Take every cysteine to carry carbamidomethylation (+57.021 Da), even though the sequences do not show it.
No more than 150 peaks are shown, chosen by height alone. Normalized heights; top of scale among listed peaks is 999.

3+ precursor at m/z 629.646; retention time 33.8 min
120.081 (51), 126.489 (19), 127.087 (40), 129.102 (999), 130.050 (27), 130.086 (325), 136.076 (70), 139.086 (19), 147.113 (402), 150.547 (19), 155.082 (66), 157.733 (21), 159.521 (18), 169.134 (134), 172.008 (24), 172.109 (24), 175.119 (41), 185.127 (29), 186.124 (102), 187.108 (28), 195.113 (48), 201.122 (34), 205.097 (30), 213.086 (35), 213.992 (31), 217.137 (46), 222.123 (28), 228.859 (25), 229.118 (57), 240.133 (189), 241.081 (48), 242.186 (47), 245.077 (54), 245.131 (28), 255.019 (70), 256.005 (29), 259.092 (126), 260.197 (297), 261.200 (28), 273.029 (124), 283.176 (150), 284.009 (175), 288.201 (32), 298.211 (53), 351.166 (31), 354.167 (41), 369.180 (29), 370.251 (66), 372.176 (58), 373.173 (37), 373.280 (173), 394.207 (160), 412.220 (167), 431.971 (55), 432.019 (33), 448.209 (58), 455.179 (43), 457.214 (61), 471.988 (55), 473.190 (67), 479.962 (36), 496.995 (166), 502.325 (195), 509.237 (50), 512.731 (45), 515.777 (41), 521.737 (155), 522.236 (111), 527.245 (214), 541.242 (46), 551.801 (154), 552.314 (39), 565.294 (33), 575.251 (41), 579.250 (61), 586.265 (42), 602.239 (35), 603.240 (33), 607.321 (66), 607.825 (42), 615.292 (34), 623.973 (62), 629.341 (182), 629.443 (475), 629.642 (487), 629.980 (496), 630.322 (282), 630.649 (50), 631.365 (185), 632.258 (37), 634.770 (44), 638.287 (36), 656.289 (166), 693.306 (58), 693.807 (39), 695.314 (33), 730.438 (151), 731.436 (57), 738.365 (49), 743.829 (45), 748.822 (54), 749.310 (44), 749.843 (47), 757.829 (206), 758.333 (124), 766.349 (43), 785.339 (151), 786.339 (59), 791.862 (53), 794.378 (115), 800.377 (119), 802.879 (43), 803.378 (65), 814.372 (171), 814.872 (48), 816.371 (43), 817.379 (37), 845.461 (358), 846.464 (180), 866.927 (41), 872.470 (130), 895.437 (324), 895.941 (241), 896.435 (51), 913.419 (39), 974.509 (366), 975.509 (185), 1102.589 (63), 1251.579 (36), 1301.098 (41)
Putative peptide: PGKEDEEKEDVEELLK
ID confidence: 99%
Modified residues: none
Chemical formula: C80H131N19O33
Theoretical neutral mass: 1885.9157 Da
Cleavages seen: 15 of 15
Species: Homo sapiens
Observed mass: 1885.916 Da
Ions assigned: [(147.11, "y1"), (260.20, "y2"), (373.28, "y3"), (502.33, "y4"), (631.37, "y5"), (730.44, "y6"), (845.46, "y7"), (974.51, "y8"), (1102.59, "y9"), (551.80, "y9^2+"), (738.37, "y12^2+"), (802.88, "y13^2+"), (866.93, "y14^2+"), (895.44, "y15^2+"), (155.08, "b2"), (283.18, "b3"), (412.22, "b4"), (527.25, "b5"), (656.29, "b6"), (785.34, "b7"), (913.42, "b8"), (457.21, "b8^2+"), (521.74, "b9^2+"), (579.25, "b10^2+"), (693.31, "b12^2+"), (757.83, "b13^2+"), (814.37, "b14^2+"), (129.10, "y1-H2O"), (130.09, "y1-NH3"), (242.19, "y2-H2O"), (607.32, "y10-H2O^2+"), (394.21, "b4-H2O"), (509.24, "b5-H2O"), (448.21, "b8-H2O^2+"), (512.73, "b9-H2O^2+"), (748.82, "b13-H2O^2+"), (749.31, "b13-NH3^2+"), (127.09, "a2"), (623.97, "prec-NH3^3+"), (629.64, "prec^3+"), (186.12, "int(GK)"), (201.12, "int(VE-CO)"), (229.12, "int(VE)"), (241.08, "int(EE-H2O)"), (245.08, "int(ED)"), (259.09, "int(EE)"), (354.17, "int(EEL-H2O)"), (372.18, "int(EEL)"), (373.17, "int(KED)"), (473.19, "int(EDVE)"), (261.20, "y2 isotope"), (522.24, "b9^2+ isotope"), (607.83, "y10-H2O^2+ isotope"), (629.98, "prec^3+ isotope"), (693.81, "b12^2+ isotope"), (731.44, "y6 isotope"), (758.33, "b13^2+ isotope"), (786.34, "b7 isotope"), (803.38, "y13^2+ isotope"), (814.87, "b14^2+ isotope"), (846.46, "y7 isotope"), (895.94, "y15^2+ isotope"), (896.44, "y15^2+ 2nd isotope"), (975.51, "y8 isotope")]

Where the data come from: Biological source: Homo sapiens. Spectra were acquired by HCD fragmentation.